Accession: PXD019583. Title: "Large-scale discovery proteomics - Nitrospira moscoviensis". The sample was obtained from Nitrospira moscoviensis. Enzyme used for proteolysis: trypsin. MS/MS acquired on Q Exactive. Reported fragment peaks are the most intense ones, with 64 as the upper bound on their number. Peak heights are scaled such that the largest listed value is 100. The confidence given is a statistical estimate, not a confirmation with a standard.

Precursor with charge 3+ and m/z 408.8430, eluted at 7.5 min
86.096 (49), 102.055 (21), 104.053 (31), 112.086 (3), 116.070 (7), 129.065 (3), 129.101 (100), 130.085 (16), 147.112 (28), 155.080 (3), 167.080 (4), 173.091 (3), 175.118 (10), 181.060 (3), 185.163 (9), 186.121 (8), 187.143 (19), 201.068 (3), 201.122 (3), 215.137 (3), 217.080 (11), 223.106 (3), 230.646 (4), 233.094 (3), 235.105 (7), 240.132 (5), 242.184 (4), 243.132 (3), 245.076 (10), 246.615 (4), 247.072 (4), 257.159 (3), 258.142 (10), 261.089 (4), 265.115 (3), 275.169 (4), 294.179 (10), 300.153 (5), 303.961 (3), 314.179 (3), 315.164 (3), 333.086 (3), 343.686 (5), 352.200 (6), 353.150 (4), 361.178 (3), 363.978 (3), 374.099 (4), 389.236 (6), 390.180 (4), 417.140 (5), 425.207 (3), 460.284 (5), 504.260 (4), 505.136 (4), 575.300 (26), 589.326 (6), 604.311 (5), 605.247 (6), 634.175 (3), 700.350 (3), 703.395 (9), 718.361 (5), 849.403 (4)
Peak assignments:
y1	147.112
y2	275.169
y4	460.284
y4^2	230.646
y5	589.326
y6	718.361
y7	849.403
y7^2	425.207
b2	247.072
y1-H2O	129.101
y1-NH3	130.085
y2-H2O	257.159
y2-NH3	258.142
y6-H2O	700.350
internal-GKQ	314.179
internal-EGK	315.164
immonium E	102.055
immonium M	104.053
Peptide candidates: {"MDEMEEGKQK": "99%"}
Modifications: none
Elemental formula: C48H81N13O20S2
Error: -7.4 ppm
Observed mass: 1223.507 Da